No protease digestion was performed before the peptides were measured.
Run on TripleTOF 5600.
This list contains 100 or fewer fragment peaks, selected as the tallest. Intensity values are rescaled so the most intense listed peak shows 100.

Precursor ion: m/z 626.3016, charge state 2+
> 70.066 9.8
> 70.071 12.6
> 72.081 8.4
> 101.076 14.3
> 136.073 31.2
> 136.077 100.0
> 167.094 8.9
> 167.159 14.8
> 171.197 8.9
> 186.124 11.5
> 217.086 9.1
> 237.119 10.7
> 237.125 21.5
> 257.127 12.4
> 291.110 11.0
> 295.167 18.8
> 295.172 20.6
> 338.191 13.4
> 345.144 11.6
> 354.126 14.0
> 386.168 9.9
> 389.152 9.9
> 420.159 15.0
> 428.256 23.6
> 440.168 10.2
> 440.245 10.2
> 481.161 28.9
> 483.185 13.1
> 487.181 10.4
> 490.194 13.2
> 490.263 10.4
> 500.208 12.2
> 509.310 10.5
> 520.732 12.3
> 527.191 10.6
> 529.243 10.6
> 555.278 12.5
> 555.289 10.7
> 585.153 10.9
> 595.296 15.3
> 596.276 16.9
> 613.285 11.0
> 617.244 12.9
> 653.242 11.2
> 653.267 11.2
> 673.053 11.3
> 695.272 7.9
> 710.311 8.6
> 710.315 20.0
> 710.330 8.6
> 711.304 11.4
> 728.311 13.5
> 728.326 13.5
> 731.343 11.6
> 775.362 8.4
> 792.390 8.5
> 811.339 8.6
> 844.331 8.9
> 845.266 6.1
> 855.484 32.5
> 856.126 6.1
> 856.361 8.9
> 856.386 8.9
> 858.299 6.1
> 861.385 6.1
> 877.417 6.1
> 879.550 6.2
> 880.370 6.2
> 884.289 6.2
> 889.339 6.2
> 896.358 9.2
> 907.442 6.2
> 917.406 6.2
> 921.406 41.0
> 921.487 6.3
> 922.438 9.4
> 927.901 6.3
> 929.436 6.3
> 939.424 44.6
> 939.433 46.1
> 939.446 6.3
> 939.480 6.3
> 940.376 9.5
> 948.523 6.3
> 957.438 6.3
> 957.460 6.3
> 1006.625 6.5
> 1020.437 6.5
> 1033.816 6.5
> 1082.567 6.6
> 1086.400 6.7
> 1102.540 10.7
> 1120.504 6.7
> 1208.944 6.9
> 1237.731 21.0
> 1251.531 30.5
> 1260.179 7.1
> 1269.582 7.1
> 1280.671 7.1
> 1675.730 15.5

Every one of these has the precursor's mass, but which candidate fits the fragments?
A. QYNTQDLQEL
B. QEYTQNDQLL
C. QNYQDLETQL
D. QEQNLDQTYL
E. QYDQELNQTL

D fits best.

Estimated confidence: very strong
Identified fragments: 136.077 imm(Y), 295.167 y2, 345.144 int(DQT), 386.168 b3, 483.185 b4-NH3, 500.208 b4, 595.296 b5-H2O, 596.276 b5-NH3, 613.285 b5, 710.311 b6-H2O, 711.304 b6-NH3, 728.326 b6, 856.386 b7, 929.436 a8, 939.424 b8-H2O, 957.438 b8, 1120.504 b9